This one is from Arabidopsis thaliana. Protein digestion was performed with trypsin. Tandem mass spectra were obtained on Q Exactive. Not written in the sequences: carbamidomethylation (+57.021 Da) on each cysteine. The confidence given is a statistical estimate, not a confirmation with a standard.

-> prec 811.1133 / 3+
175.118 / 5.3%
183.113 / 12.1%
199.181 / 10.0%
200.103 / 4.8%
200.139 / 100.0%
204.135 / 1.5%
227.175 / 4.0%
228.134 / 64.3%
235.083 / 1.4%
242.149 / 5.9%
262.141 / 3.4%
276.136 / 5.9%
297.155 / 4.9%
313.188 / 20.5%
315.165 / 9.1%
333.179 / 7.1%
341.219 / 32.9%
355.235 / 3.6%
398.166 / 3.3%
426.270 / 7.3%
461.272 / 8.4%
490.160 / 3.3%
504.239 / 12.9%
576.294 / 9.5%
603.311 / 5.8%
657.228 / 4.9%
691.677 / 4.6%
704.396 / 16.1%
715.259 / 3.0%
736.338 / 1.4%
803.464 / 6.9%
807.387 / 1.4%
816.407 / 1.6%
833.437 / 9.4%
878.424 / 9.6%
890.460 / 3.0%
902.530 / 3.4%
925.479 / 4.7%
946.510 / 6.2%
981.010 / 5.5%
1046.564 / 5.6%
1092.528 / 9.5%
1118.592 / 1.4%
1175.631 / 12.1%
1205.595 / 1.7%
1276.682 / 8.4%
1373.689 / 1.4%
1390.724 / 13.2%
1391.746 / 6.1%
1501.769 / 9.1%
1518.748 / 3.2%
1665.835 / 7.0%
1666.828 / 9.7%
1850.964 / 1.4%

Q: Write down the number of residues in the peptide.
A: A total of 22 residues.

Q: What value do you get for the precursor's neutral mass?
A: Using (m/z − 1.00728) × 3, the mass is 2430.318 Da.

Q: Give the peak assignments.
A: 204.135 -> y2 +GK, 333.179 -> y3 +E, 461.272 -> y4 +K, 576.294 -> y5 +D, 704.396 -> y6 +K, 803.464 -> y7 +V, 902.530 -> y8 +V, 1118.592 -> y10 +SE, 1175.631 -> y11 +G, 1276.682 -> y12 +T, 1390.724 -> y13 +N, 1518.748 -> y14 +Q, 1665.835 -> y15 +F, 833.437 -> y15++, 925.479 -> y17++ +AI, 228.134 -> b2 +NI, 341.219 -> b3 +L, 315.165 -> y3-H2O, 1373.689 -> y13-NH3, 1501.769 -> y14-NH3, 981.010 -> y18-NH3++, 200.139 -> a2, 199.181 -> int. IL-CO, 200.103 -> int. QA, 227.175 -> int. IL, 242.149 -> int. IQ, 276.136 -> int. FQ, 313.188 -> int. IQA, 355.235 -> int. LIQ, 426.270 -> int. LIQA, 1666.828 -> y15 M+1

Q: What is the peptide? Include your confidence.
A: NILIQAIFQNTGSEVVKDKEGK
Reliability: 99%

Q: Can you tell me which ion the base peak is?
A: mz=200.139; ion=a2; description=the first 2 residues (NI), charge 1+, minus CO

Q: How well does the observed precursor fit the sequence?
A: A theoretical m/z of 811.1112 puts the error at +2.6 ppm.

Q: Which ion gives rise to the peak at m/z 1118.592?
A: The m/z 1118.592 peak is y10, meaning the last 10 residues (SEVVKDKEGK), charge 1+.

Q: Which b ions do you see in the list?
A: b2 and b3.